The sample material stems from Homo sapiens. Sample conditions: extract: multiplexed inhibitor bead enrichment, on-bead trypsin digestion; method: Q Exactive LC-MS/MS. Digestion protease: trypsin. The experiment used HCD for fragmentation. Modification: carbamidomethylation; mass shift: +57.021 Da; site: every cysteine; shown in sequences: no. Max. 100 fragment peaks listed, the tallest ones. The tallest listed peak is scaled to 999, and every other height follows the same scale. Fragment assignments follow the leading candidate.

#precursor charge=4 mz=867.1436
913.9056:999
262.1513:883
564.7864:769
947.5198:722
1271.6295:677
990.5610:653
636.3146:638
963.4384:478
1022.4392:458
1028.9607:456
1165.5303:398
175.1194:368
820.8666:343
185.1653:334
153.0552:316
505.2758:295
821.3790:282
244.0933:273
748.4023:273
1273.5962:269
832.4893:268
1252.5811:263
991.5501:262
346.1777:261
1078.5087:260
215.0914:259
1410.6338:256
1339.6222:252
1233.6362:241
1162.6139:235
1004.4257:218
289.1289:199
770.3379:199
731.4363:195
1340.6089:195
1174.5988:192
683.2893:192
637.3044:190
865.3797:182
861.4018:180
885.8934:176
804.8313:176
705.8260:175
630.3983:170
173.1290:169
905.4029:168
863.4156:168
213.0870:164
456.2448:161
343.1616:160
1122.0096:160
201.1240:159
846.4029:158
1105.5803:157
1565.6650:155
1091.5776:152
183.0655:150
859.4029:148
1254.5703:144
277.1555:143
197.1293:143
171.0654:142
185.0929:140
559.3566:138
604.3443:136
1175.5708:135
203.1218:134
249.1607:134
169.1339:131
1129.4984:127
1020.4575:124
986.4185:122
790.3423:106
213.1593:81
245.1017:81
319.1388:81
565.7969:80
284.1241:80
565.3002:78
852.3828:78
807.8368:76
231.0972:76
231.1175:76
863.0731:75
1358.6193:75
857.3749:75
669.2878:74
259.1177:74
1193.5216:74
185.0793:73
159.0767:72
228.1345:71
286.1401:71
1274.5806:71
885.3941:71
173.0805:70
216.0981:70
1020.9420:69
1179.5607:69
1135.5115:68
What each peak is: {"175.1194": "y1 +R", "262.1513": "y2 +S", "505.2758": "y4 +KD", "748.4023": "y6 +KD", "863.4156": "y7 +D", "1078.5087": "y9 +SQ", "1165.5303": "y10 +S", "1252.5811": "y11 +S", "1339.6222": "y12 +S", "1410.6338": "y13 +A", "705.8260": "y13²⁺", "770.3379": "y14²⁺ +E", "820.8666": "y15²⁺ +T", "885.3941": "y16²⁺ +E", "913.9056": "y17²⁺ +G", "963.4384": "y18²⁺ +V", "1028.9607": "y19²⁺ +M", "1122.0096": "y21²⁺ +SV", "231.0972": "b2 +ET", "1022.4392": "b10", "1135.5115": "b11 +I", "846.4029": "y7-NH3", "905.4029": "y17-NH3²⁺", "1020.4575": "y19-NH3²⁺", "213.0870": "b2-H2O", "284.1241": "b3-H2O", "1004.4257": "b10-H2O", "286.1401": "VGE internal", "885.8934": "y16²⁺ iso1"}
Rank 1: ETASQTTSSEISSVMVGETEASSSSQDKDKDSR isolated at M+1
Estimated confidence: 0.90
PTMs: none; Chemical formula: C135H226N40O64S; Calculated mass: 3463.5380 Da; Cleavages seen: 20 of 32; Protein's organism: Homo sapiens; Measured neutral mass: 3464.545 Da (M+1 peak)